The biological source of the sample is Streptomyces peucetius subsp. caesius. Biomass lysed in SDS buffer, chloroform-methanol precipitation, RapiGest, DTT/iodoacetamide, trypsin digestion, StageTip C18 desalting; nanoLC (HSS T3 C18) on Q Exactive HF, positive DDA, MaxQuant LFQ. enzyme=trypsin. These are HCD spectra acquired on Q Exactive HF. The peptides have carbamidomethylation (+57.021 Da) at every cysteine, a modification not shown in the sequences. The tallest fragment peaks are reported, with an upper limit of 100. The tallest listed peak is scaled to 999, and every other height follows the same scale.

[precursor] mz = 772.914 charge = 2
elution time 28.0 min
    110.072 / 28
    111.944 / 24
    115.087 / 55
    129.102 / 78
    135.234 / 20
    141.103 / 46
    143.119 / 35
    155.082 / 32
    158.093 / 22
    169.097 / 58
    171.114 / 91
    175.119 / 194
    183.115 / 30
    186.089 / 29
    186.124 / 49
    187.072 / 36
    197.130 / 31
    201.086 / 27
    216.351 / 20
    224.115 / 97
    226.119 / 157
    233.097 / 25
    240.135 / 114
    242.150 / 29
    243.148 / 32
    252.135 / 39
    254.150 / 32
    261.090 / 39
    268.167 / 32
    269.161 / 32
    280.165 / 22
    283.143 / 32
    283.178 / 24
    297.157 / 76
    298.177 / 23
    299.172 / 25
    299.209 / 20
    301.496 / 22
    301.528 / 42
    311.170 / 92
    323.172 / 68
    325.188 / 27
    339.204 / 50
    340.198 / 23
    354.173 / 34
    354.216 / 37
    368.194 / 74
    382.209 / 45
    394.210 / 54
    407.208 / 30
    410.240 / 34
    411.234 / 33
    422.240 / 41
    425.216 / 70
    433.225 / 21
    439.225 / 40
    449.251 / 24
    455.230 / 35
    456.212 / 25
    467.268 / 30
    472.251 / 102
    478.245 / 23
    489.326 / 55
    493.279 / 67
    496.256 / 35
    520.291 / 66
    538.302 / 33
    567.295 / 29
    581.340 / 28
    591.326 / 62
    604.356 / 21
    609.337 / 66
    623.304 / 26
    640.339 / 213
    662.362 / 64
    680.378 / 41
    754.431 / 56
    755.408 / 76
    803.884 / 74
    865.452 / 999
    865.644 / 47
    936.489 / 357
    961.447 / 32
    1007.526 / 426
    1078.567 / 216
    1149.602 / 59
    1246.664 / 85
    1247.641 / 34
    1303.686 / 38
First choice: LGAGPAAAAPQPAPAER, almost certain, 99%
PTMs: none
Monoisotopic mass: 1543.8107 Da
Explained intensity: 70%
Backbone bonds with an ion: 11 of 16
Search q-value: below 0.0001
Precursor neutral mass: 1543.813 Da
Assigned peaks:
y8: 865.452
y10: 1007.526
y9: 936.489
y11: 1078.567
y6: 640.339
y1: 175.119
internal PQ: 226.119
internal PAA: 240.135
y4: 472.251
internal PAAA: 311.170
b2: 171.114
y13: 1246.664
internal APQ: 297.157
internal AAPQ: 368.194
internal PQP: 323.172
b7-H2O: 520.291
b8: 609.337
b9-H2O: 662.362
b8-H2O: 591.326
y12: 1149.602
internal PA: 169.097
internal APQP: 394.210
internal PA-CO: 141.103
internal PAAAA: 382.209
b9: 680.378
y14: 1303.686
a2: 143.119
y4-NH3: 455.230
b7: 538.302
internal GP: 155.082
internal GAGP: 283.143
b6: 467.268
internal GAG: 186.089
b3: 242.150
a8: 581.340
internal AE: 201.086
b4: 299.172
b6-H2O: 449.251
y1-NH3: 158.093
y8++: 433.225